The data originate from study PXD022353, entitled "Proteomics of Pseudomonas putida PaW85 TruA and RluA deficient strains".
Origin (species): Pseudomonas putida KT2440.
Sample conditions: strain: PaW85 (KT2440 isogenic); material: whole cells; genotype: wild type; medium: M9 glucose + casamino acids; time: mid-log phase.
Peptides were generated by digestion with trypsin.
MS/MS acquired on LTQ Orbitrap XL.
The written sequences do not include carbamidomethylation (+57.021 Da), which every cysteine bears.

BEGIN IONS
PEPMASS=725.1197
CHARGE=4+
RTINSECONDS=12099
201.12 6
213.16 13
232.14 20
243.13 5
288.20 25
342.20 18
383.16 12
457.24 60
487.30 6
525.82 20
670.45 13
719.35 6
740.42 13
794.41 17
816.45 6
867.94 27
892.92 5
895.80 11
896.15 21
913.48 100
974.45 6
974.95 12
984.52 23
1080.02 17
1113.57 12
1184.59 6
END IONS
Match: IVEIGDLPLYNEDIEAEAPPETWKR 90%
Mods: none; Chemical formula: C131H201N31O43; Theoretical neutral mass: 2896.4495 Da; Error: +0.1 ppm; Explained intensity: 58%; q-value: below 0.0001; Protein match: Quinone reductase (chrR, Q88FF8); Location: 39-63; Precursor neutral mass: 2896.450 Da
Annotated peaks:
816.45	y6
913.48	y7
457.24	y7 2+
984.52	y8
1113.57	y9
1184.59	y10
892.92	y15 2+
974.45	y16 2+
213.16	b2
342.20	b3
740.42	b7
243.13	internal EI
974.95	y16 2+ M+1